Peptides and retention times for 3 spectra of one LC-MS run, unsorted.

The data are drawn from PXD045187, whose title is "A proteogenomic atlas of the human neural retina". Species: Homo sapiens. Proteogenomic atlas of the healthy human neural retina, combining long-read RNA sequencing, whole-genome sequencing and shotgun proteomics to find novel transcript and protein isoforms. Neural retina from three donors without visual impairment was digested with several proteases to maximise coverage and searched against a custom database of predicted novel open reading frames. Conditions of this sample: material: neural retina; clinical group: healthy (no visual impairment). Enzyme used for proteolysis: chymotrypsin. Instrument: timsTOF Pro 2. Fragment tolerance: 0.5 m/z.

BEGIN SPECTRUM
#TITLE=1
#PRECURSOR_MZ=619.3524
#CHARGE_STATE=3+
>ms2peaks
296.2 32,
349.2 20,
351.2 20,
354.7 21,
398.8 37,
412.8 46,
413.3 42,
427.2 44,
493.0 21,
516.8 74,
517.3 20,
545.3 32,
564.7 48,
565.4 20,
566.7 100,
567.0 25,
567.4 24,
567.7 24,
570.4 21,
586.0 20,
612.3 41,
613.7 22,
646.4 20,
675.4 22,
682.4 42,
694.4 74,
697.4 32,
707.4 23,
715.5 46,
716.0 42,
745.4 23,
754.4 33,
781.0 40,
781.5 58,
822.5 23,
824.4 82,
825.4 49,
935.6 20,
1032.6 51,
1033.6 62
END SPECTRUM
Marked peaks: 351.2 is y3, 565.4 is y5, 694.4 is y6, 822.5 is y7, 935.6 is y8, 1032.6 is y9, 516.8 is y9²⁺, 715.5 is y13²⁺, 781.0 is y14²⁺, 586.0 is y16³⁺, 296.2 is b3, 427.2 is b4, 612.3 is b6, 824.4 is b8, 412.8 is b8²⁺, 646.4 is b12²⁺, 545.3 is b15³⁺, 564.7 is b16³⁺, 707.4 is b7-H2O, 566.7 is y10²⁺ or y15³⁺, 613.7 is parent-H2O³⁺, 825.4 is b8 13C
Suggested sequence: TGHMGKLVPLKETIKGF, 99%
Elution time: 23.2 minutes

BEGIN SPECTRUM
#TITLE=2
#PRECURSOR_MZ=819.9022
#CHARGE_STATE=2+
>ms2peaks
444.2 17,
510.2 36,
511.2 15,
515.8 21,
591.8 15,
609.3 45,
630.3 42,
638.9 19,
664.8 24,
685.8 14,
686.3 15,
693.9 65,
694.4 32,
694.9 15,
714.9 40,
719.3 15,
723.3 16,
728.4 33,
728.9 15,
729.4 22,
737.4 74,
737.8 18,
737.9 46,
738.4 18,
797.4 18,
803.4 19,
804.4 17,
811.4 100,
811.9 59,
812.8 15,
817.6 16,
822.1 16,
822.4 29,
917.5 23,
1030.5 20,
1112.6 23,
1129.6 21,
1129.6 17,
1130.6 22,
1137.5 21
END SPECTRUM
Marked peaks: 510.2 is y4, 609.3 is y5, 723.3 is y6, 1137.5 is y10, 630.3 is b6, 1030.5 is b10, 515.8 is b10²⁺, 1129.6 is b11, 693.9 is b13²⁺, 737.4 is b14²⁺, 797.4 is b8-H2O, 1112.6 is b11-NH3, 511.2 is y4 13C
Suggested sequence: LETSAKNATNVEQSF, 99%
Elution time: 20.2 minutes

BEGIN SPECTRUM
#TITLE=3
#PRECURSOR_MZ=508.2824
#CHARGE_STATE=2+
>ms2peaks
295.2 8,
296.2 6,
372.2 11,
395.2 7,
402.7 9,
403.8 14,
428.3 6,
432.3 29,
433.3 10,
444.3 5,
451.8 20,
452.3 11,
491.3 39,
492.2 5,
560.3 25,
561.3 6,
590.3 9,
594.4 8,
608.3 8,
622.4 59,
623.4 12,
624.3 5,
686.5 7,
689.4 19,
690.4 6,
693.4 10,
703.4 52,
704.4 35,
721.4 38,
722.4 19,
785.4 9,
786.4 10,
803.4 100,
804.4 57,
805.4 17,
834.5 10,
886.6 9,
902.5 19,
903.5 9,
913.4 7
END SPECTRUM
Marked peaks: 295.2 is y2, 432.3 is y3, 560.3 is y4, 689.4 is y5, 803.4 is y6, 902.5 is y7, 451.8 is y7²⁺, 721.4 is b6, 834.5 is b7, 785.4 is y6-H2O, 786.4 is y6-NH3, 703.4 is b6-H2O, 428.3 is a4, 693.4 is a6, 433.3 is y3 13C, 561.3 is y4 13C, 690.4 is y5 13C, 722.4 is b6 13C, 804.4 is y6 13C, 903.5 is y7 13C
Suggested sequence: LVNEKHIY, 99%
Elution time: 12.1 minutes